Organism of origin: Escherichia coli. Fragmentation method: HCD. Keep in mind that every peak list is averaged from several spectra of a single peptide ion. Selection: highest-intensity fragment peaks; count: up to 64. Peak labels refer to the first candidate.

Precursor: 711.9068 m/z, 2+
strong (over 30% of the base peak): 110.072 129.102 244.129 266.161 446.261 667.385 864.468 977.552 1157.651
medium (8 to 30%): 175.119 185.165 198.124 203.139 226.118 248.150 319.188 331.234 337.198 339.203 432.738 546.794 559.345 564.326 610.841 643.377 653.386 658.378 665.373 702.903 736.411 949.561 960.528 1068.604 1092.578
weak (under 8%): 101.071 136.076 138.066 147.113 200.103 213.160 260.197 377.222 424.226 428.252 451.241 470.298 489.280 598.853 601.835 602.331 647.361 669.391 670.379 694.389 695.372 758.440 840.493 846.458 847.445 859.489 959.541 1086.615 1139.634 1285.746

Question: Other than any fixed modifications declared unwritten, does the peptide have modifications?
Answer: Yes. Modification(s): deamidation on N10.

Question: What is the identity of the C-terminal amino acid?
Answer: Residue: alanine (A).

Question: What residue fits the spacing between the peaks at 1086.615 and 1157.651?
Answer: Difference 71.036, in line with alanine (A) (residue mass 71.037).

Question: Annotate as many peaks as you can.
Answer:
  203.14 y2
  331.23 y3
  446.26 y4
  559.35 y5
  758.44 y7
  859.49 y8
  1086.62 y10
  1157.65 y11
  1285.75 y12
  643.38 y12(2+)
  266.16 b2
  337.20 b3
  451.24 b4
  564.33 b5
  665.37 b6
  736.41 b7
  864.47 b8
  432.74 b8(2+)
  977.55 b9
  489.28 b9(2+)
  1092.58 b10
  546.79 b10(2+)
  610.84 b11(2+)
  667.39 b12(2+)
  428.25 y4-H2O
  670.38 y6-NH3
  1068.60 y10-H2O
  1139.63 y11-H2O
  248.15 b2-H2O
  319.19 b3-H2O
  647.36 b6-H2O
  846.46 b8-H2O
  847.45 b8-NH3
  424.23 b8-NH3(2+)
  959.54 b9-H2O
  960.53 b9-NH3
  601.84 b11-H2O(2+)
  602.33 b11-NH3(2+)
  658.38 b12-H2O(2+)
  949.56 a9
  702.90 precursor-H2O(2+)
  200.10 AQ internal
  244.13 N(deam)K internal
  470.30 IN(deam)KL internal
  101.07 Imm-Q
  110.07 Imm-H

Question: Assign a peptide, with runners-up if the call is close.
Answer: HKANLTAQIN(deam)KLA
ID confidence: firm

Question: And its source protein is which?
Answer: Small ribosomal subunit protein bS20 (rpsT, P0A7U7), residues 75 to 87.

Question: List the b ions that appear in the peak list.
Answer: b2, b3, b4, b5, b6, b7, b8, b9, b10, b11 and b12.

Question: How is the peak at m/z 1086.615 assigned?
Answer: The peak at m/z 1086.615 belongs to y10, i.e. the last 10 residues (NLTAQINKLA), charge 1+.